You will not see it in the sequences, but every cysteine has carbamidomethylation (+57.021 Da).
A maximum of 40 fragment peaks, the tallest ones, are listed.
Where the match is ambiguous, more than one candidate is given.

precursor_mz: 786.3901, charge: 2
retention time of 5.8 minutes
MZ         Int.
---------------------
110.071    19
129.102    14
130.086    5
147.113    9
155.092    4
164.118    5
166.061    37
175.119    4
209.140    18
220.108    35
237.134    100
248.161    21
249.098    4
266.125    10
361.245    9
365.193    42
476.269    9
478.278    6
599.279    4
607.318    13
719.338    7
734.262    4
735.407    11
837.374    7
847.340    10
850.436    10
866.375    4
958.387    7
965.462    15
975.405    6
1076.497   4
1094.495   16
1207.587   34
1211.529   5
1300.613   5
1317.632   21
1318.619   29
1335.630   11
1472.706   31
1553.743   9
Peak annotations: 147.113 -> y1 +K, 248.161 -> y2 +T, 361.245 -> y3 +I, 476.269 -> y4 +D, 735.407 -> y6 +KM, 850.436 -> y7 +D, 1094.495 -> y9 +ED, 1207.587 -> y10 +L, 1472.706 -> y12 +HQ, 237.134 -> b2 +VH, 365.193 -> b3 +Q, 478.278 -> b4 +L, 607.318 -> b5 +E, 837.374 -> b7 +DD, 965.462 -> b8 +K, 1211.529 -> b10 +MD, 129.102 -> y1-H2O, 130.086 -> y1-NH3, 1076.497 -> y9-H2O, 1317.632 -> y11-H2O, 1318.619 -> y11-NH3, 209.140 -> a2, 266.125 -> internal HQ, 110.071 -> immonium H
Best match: VHQLEDDKMDITK
P(correct): 99%
Chemical formula: C66H110N18O24S; Error: -0.3 ppm; Explained intensity: 74%; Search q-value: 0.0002; Observed mass: 1570.766 Da

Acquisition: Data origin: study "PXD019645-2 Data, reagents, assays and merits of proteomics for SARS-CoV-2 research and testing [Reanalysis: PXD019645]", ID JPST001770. Digestion protease: trypsin. The mass spectrometer was Orbitrap Fusion Lumos.